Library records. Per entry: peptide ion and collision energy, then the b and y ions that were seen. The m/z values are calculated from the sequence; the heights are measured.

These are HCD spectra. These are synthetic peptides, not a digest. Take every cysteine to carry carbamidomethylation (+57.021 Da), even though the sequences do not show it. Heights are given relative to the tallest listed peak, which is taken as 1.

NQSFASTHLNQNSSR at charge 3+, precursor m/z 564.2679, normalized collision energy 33
175.119=0.06 = y1,
243.109=0.43 = b2,
262.151=0.03 = y2,
330.141=0.06 = b3,
349.183=0.08 = y3,
463.226=0.15 = y4,
478.239=0.38 = y8 2+,
528.763=0.22 = y9 2+,
572.279=0.50 = y10 2+,
591.284=0.16 = y5,
607.797=0.72 = y11 2+,
681.331=0.64 = y12 2+,
705.327=0.59 = y6,
724.847=1.00 = y13 2+,
818.411=0.49 = y7,
955.470=0.25 = y8,
986.469=0.02 = b9,
1056.518=0.08 = y9,
1100.512=0.01 = b10,
1143.550=0.10 = y10,
1214.587=0.06 = y11

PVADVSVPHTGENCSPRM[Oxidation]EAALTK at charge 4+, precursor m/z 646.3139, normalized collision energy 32
147.113=0.26 = y1,
197.128=0.84 = b2,
248.160=0.39 = y2,
268.166=0.27 = b3,
361.245=0.07 = y3,
383.193=0.41 = b4,
432.282=0.04 = y4,
451.740=0.08 = b9 2+,
482.261=0.10 = b5,
502.264=0.02 = b10 2+,
503.319=0.06 = y5,
569.293=0.09 = b6,
606.614=0.13 = y16 3+,
638.965=0.66 = y17 3+,
640.310=0.04 = y11 2+,
668.361=0.06 = b7,
671.988=0.04 = y18 3+,
693.979=0.01 = b19 3+,
697.332=0.04 = y12 2+,
700.998=0.07 = y19 3+,
717.658=0.04 = b20 3+,
732.333=0.02 = b14 2+,
734.021=0.12 = y20 3+,
741.337=0.06 = b21 3+,
761.853=0.02 = y13 2+,
765.414=0.03 = b8,
772.363=0.09 = y21 3+,
790.364=0.29 = y14 2+,
796.042=0.37 = y22 3+,
829.065=0.08 = y23 3+,
840.888=0.37 = y15 2+,
909.417=0.20 = y16 2+,
957.943=1.00 = y17 2+,
1007.478=0.04 = y18 2+,
1050.994=0.08 = y19 2+,
1111.502=0.04 = b21 2+,
1579.720=0.02 = y14

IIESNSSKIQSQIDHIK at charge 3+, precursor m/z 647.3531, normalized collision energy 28
147.113=0.11 = y1,
227.175=0.19 = b2,
260.197=0.04 = y2,
356.218=0.05 = b3,
397.256=0.03 = y3,
512.283=0.03 = y4,
692.383=0.04 = y12 2+,
749.405=0.06 = y13 2+,
772.402=0.05 = b14 2+,
792.921=0.33 = y14 2+,
840.931=0.03 = b15 2+,
857.442=1.00 = y15 2+,
913.984=0.15 = y16 2+,
968.516=0.04 = y8

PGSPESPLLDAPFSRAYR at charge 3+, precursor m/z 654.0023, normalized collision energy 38
155.081=0.41 = b2,
175.119=0.18 = y1,
242.114=0.24 = b3,
338.182=0.02 = y2,
339.166=0.01 = b4,
409.219=0.05 = y3,
448.741=0.08 = y7 2+,
468.209=0.01 = b5,
484.259=1.00 = y8 2+,
541.773=0.07 = y9 2+,
555.241=0.02 = b6,
565.320=0.01 = y4,
598.315=0.09 = y10 2+,
652.353=0.01 = y5,
654.857=0.06 = y11 2+,
703.383=0.33 = y12 2+,
746.899=0.33 = y13 2+,
811.420=0.18 = y14 2+,
811.912=0.09 = b16 2+,
859.947=0.22 = y15 2+,
896.474=0.06 = y7,
903.463=0.05 = y16 2+,
931.973=0.14 = y17 2+,
967.511=0.17 = y8,
1064.526=0.01 = b11,
1082.538=0.04 = y9,
1195.622=0.02 = y10,
1308.706=0.01 = y11,
1405.759=0.03 = y12

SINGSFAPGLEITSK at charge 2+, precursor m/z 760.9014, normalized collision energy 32
147.113=0.02 = y1,
201.123=0.17 = b2,
234.145=0.05 = y2,
315.166=0.05 = b3,
335.193=0.11 = y3,
372.188=0.04 = b4,
422.742=0.07 = y8 2+,
448.277=0.12 = y4,
458.261=0.01 = y9 2+,
577.319=0.08 = y5,
606.288=0.01 = b6,
677.325=0.01 = b7,
690.403=0.02 = y6,
717.385=0.01 = y14 2+,
747.425=0.06 = y7,
844.477=1.00 = y8,
915.515=0.32 = y9,
1062.583=0.16 = y10,
1149.615=0.07 = y11,
1206.636=0.09 = y12,
1320.679=0.08 = y13

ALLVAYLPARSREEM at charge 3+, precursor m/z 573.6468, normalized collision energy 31
150.058=0.01 = y1,
185.128=0.26 = b2,
298.213=0.17 = b3,
397.281=0.02 = b4,
468.318=0.01 = b5,
488.237=0.03 = y8 2+,
544.779=0.04 = y9 2+,
626.311=0.23 = y10 2+,
651.277=0.01 = y5,
661.830=1.00 = y11 2+,
711.364=0.89 = y12 2+,
767.906=0.77 = y13 2+,
824.448=0.01 = y14 2+,
975.468=0.01 = y8

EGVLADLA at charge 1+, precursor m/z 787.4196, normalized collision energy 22
187.071=0.01 = b2,
203.139=0.02 = y2,
286.140=0.16 = b3,
318.166=0.02 = y3,
389.203=0.06 = y4,
399.224=0.17 = b4,
470.261=0.35 = b5,
502.287=0.18 = y5,
585.288=0.61 = b6,
601.356=0.02 = y6,
658.377=0.01 = y7,
698.372=1.00 = b7

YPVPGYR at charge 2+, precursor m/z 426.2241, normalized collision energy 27
175.119=0.02 = y1,
246.632=0.10 = y4 2+,
261.123=0.23 = b2,
296.166=0.02 = y5 2+,
338.182=0.01 = y2,
344.692=0.14 = y6 2+,
360.192=0.06 = b3,
395.204=0.02 = y3,
457.245=0.01 = b4,
492.257=1.00 = y4,
514.266=0.01 = b5,
591.325=0.20 = y5,
677.329=0.01 = b6,
688.378=0.16 = y6

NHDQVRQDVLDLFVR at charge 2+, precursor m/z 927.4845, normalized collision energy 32
175.119=0.31 = y1,
252.109=0.12 = b2,
274.187=0.04 = y2,
367.136=0.06 = b3,
421.256=0.05 = y3,
495.195=0.03 = b4,
534.340=1.00 = y4,
546.763=0.01 = b9 2+,
594.263=0.05 = b5,
630.857=0.02 = y10 2+,
649.367=0.05 = y5,
660.818=0.27 = b11 2+,
680.391=0.01 = y11 2+,
717.360=0.15 = b12 2+,
744.420=0.68 = y12 2+,
750.364=0.06 = b6,
762.451=0.04 = y6,
790.894=0.09 = b13 2+,
801.934=0.09 = y13 2+,
840.429=0.04 = b14 2+,
861.519=0.25 = y7,
870.463=0.05 = y14 2+,
878.423=0.02 = b7,
993.450=0.30 = b8,
1092.518=0.02 = b9,
1104.605=0.07 = y9,
1205.602=0.04 = b10,
1320.629=0.51 = b11,
1433.713=0.02 = b12,
1679.850=0.04 = b14

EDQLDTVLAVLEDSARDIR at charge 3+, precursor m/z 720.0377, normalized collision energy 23
175.119=0.04 = y1,
245.077=0.05 = b2,
288.203=0.13 = y2,
373.135=0.12 = b3,
481.239=0.02 = y8 2+,
486.219=0.04 = b4,
537.781=0.07 = y9 2+,
587.315=0.08 = y10 2+,
601.246=0.02 = b5,
622.833=0.19 = y11 2+,
630.368=0.04 = y5,
679.375=0.48 = y12 2+,
728.910=0.33 = y13 2+,
779.433=0.50 = y14 2+,
836.947=1.00 = y15 2+,
893.489=0.45 = y16 2+,
957.518=0.15 = y17 2+,
1197.636=0.04 = b11

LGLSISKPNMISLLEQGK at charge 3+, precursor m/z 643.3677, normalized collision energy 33
147.113=0.56 = y1,
171.113=0.86 = b2,
204.134=0.29 = y2,
284.197=0.31 = b3,
332.193=0.36 = y3,
371.229=0.23 = b4,
461.235=0.35 = y4,
574.320=0.49 = y5,
615.332=0.48 = y11 2+,
687.404=0.17 = y6,
722.895=0.40 = y13 2+,
774.436=1.00 = y7,
779.437=0.25 = y14 2+,
822.953=0.73 = y15 2+,
887.520=0.17 = y8,
908.006=0.47 = y17 2+,
1041.576=0.27 = b10,
1229.656=0.53 = y11

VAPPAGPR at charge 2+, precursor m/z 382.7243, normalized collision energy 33
171.113=0.13 = b2,
175.119=0.13 = y1,
249.145=0.66 = y5 2+,
272.172=0.02 = y2,
297.672=0.95 = y6 2+,
329.193=0.05 = y3,
400.230=0.16 = y4,
497.283=1.00 = y5,
594.336=0.48 = y6,
665.373=0.03 = y7

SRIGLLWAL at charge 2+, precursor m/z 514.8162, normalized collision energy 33
132.102=0.41 = y1,
203.139=0.34 = y2,
244.140=0.04 = b2,
320.711=0.01 = b6 2+,
357.224=0.01 = b3,
389.218=0.02 = y3,
413.750=0.07 = b7 2+,
414.246=0.04 = b4,
449.269=0.07 = b8 2+,
527.330=0.22 = b5,
640.414=1.00 = b6,
826.493=0.71 = b7,
897.531=0.32 = b8